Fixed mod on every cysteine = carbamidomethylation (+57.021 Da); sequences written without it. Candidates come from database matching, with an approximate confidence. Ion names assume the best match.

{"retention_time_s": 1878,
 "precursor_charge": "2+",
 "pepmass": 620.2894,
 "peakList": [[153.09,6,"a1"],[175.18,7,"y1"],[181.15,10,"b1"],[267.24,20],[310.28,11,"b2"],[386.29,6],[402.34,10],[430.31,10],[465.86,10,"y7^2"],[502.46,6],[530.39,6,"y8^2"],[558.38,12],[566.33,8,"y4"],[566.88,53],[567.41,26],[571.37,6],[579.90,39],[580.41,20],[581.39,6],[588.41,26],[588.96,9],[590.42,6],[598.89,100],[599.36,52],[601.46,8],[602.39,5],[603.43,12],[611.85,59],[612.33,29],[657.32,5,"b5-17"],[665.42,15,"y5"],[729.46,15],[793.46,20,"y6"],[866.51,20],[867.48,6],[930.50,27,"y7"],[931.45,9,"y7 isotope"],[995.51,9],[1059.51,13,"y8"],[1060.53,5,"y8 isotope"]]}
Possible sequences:
1. [Carbamyl]-HEHQVMLM[Oxidation]R: uncertain, 45%
2. [Carbamyl]-HEHQVM[Oxidation]LMR: uncertain, 40%
The fragments leave the site open.
Neutral mass: 1238.564 Da

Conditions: In terms of species, the sample is from Homo sapiens. Enzyme: trypsin. Instrument: Orbitrap Fusion Lumos (fragmentation by HCD). Fragment tolerance: 0.5 m/z.